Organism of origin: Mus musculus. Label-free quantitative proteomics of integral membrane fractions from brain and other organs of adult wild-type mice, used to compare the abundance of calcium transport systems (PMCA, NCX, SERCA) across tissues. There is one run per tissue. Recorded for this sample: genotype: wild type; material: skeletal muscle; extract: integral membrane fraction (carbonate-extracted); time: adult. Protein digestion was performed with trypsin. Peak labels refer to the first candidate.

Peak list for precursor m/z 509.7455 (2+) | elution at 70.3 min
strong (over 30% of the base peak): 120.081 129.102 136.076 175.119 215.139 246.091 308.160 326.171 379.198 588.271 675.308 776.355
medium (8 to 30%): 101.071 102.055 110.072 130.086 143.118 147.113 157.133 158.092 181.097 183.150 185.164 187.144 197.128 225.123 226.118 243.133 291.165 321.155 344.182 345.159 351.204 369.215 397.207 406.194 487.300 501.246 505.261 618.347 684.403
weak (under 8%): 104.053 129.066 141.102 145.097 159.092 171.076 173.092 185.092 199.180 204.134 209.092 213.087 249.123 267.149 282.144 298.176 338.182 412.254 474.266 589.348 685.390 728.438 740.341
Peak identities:
102.055 → a1
136.076 → imm Y
158.092 → y1-NH3
175.119 → y1
215.139 → a2
225.123 → b2-H2O
243.133 → b2
321.155 → y2-NH3
326.171 → b3-H2O
338.182 → y2
344.182 → b3
501.246 → y3
588.271 → y4
675.308 → y5
776.355 → y6
Possible peptides:
- (fo)-TITSSYYR: 0.80
Measured neutral mass: 1017.476 Da